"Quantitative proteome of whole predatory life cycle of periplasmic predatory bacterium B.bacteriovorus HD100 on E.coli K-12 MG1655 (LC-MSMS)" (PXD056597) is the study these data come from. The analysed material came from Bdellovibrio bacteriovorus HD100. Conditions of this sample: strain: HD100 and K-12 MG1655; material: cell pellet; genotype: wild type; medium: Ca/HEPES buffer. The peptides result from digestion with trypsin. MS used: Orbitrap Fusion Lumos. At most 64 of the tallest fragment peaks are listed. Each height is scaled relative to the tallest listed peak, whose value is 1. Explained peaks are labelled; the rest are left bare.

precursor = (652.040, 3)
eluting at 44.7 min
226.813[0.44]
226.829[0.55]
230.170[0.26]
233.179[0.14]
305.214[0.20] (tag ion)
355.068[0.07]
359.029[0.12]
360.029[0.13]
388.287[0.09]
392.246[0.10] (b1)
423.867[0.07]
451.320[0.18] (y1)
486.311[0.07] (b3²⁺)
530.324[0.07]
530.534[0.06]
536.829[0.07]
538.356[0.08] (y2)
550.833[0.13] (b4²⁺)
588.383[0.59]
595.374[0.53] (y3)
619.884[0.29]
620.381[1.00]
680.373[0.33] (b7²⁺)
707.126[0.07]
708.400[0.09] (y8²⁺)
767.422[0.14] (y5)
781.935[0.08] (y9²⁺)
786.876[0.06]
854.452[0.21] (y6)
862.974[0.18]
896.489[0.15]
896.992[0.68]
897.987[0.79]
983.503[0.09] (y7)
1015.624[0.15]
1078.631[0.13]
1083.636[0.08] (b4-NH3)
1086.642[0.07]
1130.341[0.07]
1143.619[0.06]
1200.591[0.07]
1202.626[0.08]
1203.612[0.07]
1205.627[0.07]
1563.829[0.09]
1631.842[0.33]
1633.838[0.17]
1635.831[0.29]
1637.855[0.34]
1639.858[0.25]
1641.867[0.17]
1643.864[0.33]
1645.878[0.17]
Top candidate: [TMTpro]-SFK[TMTpro]ESGDGSK[TMTpro]
P(correct): 99%
Mods: a TMTpro tag on the N-terminus, a TMTpro tag on K3 and a TMTpro tag on K10 | Formula: C67[13C]21H143N15[15N]6O27 | Theoretical neutral mass: 1953.0989 Da | Explained intensity: 21% | Taxon: Bdellovibrio bacteriovorus | Neutral mass: 1953.098 Da